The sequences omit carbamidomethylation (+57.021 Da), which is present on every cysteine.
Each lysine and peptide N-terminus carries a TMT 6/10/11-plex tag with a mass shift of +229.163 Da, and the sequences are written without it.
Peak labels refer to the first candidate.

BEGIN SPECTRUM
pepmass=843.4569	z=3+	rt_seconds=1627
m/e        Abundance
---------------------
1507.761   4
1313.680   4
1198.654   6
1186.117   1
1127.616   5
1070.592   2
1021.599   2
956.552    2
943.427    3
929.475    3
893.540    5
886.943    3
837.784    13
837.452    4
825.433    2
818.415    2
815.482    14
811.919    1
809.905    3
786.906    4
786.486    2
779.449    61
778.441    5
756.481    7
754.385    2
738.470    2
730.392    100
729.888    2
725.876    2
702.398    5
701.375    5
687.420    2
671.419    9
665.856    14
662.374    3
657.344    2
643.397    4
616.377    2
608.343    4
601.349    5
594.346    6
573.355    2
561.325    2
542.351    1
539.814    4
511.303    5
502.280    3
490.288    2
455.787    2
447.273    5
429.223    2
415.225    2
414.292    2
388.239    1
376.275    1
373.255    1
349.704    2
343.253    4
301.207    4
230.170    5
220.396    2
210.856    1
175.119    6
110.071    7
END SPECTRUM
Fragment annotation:
665.86: b11++
837.78: parent-NH3+++
671.42: y6
110.07: immonium H
756.48: b6
1198.65: y12
175.12: y1
511.30: b8++
701.38: b12++
230.17: whole tag
447.27: b7++
1127.62: y11
893.54: b7
786.91: b14++
301.21: b1
643.40: b5
539.81: b9++
608.34: b10++
1313.68: y13
837.45: parent-H2O+++
1507.76: y15
929.48: b17++
886.94: y17++
809.91: y16-NH3++
729.89: b13++
818.42: y16++
754.39: y15++
414.29: b2
956.55: y9
725.88: y14++
1070.59: y10
657.34: y13++
738.47: b6-H2O
1021.60: b8
373.26: y3
542.35: b4
Candidates, best first:
1. ALGATIHQGHDAGNLGDAQVVVR (confidence 99%)
Molecular formula: C105[13C]4H179N34[15N]O34
Calculated monoisotopic mass: 2527.3458 Da
Mass error: +1.2 ppm
Share of listed intensity explained: 39%
Protein's organism: Oceanidesulfovibrio marinus
Precursor neutral mass: 2527.349 Da

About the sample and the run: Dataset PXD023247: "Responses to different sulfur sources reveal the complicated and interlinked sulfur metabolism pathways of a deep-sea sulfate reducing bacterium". This sample is of Oceanidesulfovibrio marinus origin. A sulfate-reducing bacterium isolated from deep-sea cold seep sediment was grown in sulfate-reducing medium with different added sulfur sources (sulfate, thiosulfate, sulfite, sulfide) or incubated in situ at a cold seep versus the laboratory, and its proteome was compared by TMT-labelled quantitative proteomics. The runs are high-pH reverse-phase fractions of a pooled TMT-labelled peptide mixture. Sample conditions: run type: fraction series; strain: CS1; material: cells. The protease here was trypsin. MS/MS on Q Exactive Plus, fragmentation by HCD.